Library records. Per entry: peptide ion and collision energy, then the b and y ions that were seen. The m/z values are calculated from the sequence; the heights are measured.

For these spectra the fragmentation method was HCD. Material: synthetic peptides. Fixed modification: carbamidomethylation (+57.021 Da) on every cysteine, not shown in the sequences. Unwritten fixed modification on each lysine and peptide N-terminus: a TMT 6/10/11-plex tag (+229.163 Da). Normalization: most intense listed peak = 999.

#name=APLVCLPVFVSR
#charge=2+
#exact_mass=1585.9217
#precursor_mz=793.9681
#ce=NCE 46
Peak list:
175.119|569(y1) 262.151|150(y2) 301.207|999(b1) 361.219|120(y3) 398.260|220(b2)
508.288|150(y4) 511.344|519(b3) 607.356|40(y5) 610.413|529(b4) 704.409|450(y6)
770.443|529(b5) 817.493|130(y7) 883.527|250(b6) 977.524|190(y8) 1076.592|130(y9)
1079.648|20(b8) 1189.676|70(y10) 1286.729|270(y11)

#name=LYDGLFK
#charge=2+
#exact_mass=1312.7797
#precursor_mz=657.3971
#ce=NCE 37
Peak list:
343.254|629(b1) 376.276|370(y1) 506.318|190(b2) 523.344|380(y2) 621.345|999(b3)
636.428|70(y3) 678.366|180(b4) 693.450|929(y4) 791.450|270(b5) 808.477|270(y5)
938.518|150(b6) 971.540|370(y6)

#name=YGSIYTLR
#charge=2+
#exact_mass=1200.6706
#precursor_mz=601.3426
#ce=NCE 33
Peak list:
175.119|999(y1) 288.203|70(y2) 389.251|40(y3) 393.234|230(b1) 450.255|60(b2)
537.287|210(b3) 552.314|50(y4) 650.371|470(b4) 665.398|40(y5) 752.430|60(y6)
809.452|250(y7) 813.434|340(b5) 914.482|330(b6) 1027.566|110(b7)

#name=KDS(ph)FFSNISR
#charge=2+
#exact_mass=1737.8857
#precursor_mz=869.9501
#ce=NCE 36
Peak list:
175.119|999(y1) 262.151|260(y2) 375.235|160(y3) 489.278|150(y4) 576.310|290(y5)
587.428|400(b1) 702.455|649(b2) 723.378|170(y6) 870.447|490(y7)

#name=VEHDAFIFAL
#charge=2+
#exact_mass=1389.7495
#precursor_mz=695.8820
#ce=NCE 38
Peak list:
132.102|10(y1) 203.139|30(y2) 391.206|999(b5²⁺) 458.281|30(b2) 464.740|300(b6²⁺)
521.282|20(b7²⁺) 595.340|10(b3) 710.367|30(b4) 781.404|50(b5) 928.473|60(b6)
1041.557|10(b7)

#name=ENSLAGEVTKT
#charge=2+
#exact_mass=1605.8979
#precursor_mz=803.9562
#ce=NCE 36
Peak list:
359.213|869(b1) 473.256|519(b2) 477.323|470(y2) 560.288|889(b3) 578.371|609(y3)
673.372|739(b4) 677.440|380(y4) 744.409|999(b5) 801.430|240(b6) 806.482|110(y5)
863.504|480(y6) 930.473|649(b7) 934.541|420(y7) 1029.541|320(b8) 1047.625|140(y8)
1130.589|170(b9) 1134.657|140(y9) 1248.700|180(y10)

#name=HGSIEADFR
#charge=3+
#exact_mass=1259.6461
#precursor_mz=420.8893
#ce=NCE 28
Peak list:
175.119|180(y1) 184.118|110(b1²⁺) 212.629|90(b2²⁺) 254.629|20(y4²⁺) 256.145|390(b3²⁺)
312.687|80(b4²⁺) 322.187|999(y2) 367.229|120(b1) 375.693|20(y6²⁺) 377.208|180(b5²⁺)
412.727|30(b6²⁺) 424.251|170(b2) 437.214|200(y3) 470.240|50(b7²⁺) 508.251|779(y4)
511.283|849(b3) 624.367|160(b4) 637.294|699(y5) 750.378|100(y6) 753.409|40(b5)

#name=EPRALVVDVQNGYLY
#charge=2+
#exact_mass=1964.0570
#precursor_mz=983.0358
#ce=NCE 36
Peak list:
182.081|50(y1) 295.165|90(y2) 359.213|210(b1) 497.816|60(b7²⁺) 555.329|999(b8²⁺)
604.864|160(b9²⁺) 612.367|20(b3) 668.893|390(b10²⁺) 725.914|280(b11²⁺) 754.425|519(b12²⁺)
796.488|20(b5) 835.957|110(b13²⁺) 892.499|40(b14²⁺) 895.556|50(b6) 994.625|30(b7)
1109.652|270(b8) 1208.720|60(b9) 1336.779|40(b10) 1450.822|10(b11) 1507.843|20(b12)

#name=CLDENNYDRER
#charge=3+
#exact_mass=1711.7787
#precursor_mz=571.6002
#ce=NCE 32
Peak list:
175.119|310(y1) 230.635|649(y3²⁺) 288.148|20(y4²⁺) 304.162|70(y2) 369.680|40(y5²⁺)
390.201|160(b1) 426.702|100(y6²⁺) 460.263|60(y3) 483.723|400(y7²⁺) 503.285|140(b2)
548.244|999(y8²⁺) 575.290|20(y4) 605.758|30(y9²⁺) 618.312|749(b3) 662.300|80(y10²⁺)
705.319|70(b9²⁺) 738.353|10(y5) 747.354|280(b4) 769.841|310(b10²⁺) 861.397|110(b5)
975.440|70(b6) 1138.504|10(b7) 1253.531|180(b8)

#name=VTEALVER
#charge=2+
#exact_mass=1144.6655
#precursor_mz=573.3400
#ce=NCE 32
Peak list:
175.119|869(y1) 304.162|60(y2) 329.239|310(b1) 403.230|40(y3) 430.286|90(b2)
516.314|60(y4) 559.329|370(b3) 587.351|330(y5) 630.366|749(b4) 716.394|90(y6)
743.450|999(b5) 817.441|599(y7) 842.518|450(b6) 971.561|430(b7)

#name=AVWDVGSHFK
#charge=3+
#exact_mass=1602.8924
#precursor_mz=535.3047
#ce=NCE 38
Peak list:
301.207|200(b1) 330.705|430(y3²⁺) 374.221|90(y4²⁺) 376.276|629(y1) 400.276|320(b2)
402.732|110(y5²⁺) 452.266|170(y6²⁺) 509.780|20(y7²⁺) 523.344|999(y2) 541.285|20(b8²⁺)
586.355|90(b3) 602.819|20(y8²⁺) 660.403|110(y3) 701.382|709(b4) 747.435|40(y4)
800.450|70(b5) 804.457|80(y5) 857.472|100(b6) 903.525|10(y6) 944.504|90(b7)